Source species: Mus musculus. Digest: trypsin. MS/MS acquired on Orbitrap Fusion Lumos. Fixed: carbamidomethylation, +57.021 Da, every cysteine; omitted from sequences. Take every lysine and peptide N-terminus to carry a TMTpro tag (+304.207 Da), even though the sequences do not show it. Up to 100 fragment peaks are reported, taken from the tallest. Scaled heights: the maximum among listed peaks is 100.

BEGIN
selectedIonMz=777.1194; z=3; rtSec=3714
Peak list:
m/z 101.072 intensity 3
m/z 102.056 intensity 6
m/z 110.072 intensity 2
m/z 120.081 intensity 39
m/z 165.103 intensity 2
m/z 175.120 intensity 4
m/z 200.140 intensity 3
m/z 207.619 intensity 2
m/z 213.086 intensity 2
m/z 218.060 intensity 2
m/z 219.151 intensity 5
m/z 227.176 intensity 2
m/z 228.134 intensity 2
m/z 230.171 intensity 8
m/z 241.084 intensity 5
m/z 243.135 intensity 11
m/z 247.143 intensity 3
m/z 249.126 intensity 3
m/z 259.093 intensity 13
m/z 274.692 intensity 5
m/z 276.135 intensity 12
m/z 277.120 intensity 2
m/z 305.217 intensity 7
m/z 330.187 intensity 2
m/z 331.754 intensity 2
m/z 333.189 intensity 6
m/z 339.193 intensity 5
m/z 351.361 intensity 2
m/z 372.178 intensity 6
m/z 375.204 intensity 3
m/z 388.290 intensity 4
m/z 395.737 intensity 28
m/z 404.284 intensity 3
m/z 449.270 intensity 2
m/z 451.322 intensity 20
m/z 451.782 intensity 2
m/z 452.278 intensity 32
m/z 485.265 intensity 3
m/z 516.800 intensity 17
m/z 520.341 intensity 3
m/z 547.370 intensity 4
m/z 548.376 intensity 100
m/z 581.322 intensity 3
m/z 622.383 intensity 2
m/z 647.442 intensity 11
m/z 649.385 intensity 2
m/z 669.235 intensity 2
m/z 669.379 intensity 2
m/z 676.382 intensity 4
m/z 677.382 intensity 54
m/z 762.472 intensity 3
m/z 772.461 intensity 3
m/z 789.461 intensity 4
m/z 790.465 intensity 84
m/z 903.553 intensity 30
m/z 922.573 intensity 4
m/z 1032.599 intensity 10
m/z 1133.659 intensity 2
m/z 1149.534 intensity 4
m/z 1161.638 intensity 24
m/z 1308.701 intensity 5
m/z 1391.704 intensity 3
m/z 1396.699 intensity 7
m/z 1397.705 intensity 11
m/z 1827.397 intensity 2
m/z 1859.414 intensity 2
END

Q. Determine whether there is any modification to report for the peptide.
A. None to report.

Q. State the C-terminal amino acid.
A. K (lysine).

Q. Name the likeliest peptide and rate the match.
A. GSVELLEEFVFQVPK, probability 99%

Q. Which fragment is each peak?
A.
m/z 451.322: y1+
m/z 548.376: y2+
m/z 274.692: y2++
m/z 647.442: y3+
m/z 922.573: y5+
m/z 649.385: y8++
m/z 449.270: b2+
m/z 677.382: b4+
m/z 790.465: b5+
m/z 903.553: b6+
m/z 1032.599: b7+
m/z 1161.638: b8+
m/z 1308.701: b9+
m/z 772.461: b5-H2O+
m/z 520.341: a3+
m/z 762.472: a5+
m/z 200.140: int. QV-CO
m/z 227.176: int. LL
m/z 228.134: int. QV
m/z 241.084: int. EE-H2O
m/z 243.135: int. EL
m/z 249.126: int. EF-CO
m/z 259.093: int. EE
m/z 276.135: int. FQ
m/z 277.120: int. EF
m/z 372.178: int. LEE
m/z 375.204: int. VFQ
m/z 485.265: int. ELLE
m/z 101.072: imm(Q)
m/z 102.056: imm(E)
m/z 120.081: imm(F)
m/z 305.217: whole tag